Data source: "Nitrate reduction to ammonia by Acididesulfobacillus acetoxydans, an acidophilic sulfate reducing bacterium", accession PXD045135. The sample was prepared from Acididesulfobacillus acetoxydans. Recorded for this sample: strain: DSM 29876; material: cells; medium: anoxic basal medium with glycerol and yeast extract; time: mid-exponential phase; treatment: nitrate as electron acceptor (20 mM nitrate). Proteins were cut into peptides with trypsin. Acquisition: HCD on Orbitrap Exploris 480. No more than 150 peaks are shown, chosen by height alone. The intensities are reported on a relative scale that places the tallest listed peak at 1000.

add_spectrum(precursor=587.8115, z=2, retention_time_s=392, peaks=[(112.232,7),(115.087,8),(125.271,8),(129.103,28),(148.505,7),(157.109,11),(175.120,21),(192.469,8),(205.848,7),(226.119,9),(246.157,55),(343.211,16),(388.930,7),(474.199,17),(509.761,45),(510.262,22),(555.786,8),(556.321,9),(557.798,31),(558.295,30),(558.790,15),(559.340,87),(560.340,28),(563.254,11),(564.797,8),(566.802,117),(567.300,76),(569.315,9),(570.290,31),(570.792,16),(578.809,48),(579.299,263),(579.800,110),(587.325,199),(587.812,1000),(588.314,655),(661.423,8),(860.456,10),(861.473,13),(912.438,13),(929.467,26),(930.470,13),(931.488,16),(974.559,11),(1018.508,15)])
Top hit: RGRIEGMEAR, 0.90
Mods: none | Calculated monoisotopic mass: 1173.6037 Da | Share of listed intensity explained: 73% | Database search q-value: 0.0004 | Protein: Elongation factor G (fusA, A0A8S0W1Y7) | Location: 626-635 | Taxon: Acididesulfobacillus acetoxydans | Stretches of unproven order: G2-E8
Explained peaks: precursor++ at 587.812, precursor++ isotope at 588.314, precursor-NH3++ at 579.299, precursor-NH3++ isotope at 579.800, y2 at 246.157, precursor-H2O++ at 578.809, y9++ at 509.761, b8 at 929.467, y9++ isotope at 510.262, y1 at 175.120, y9 at 1018.508, b8 isotope at 930.470, b8-NH3 at 912.438, y1-H2O at 157.109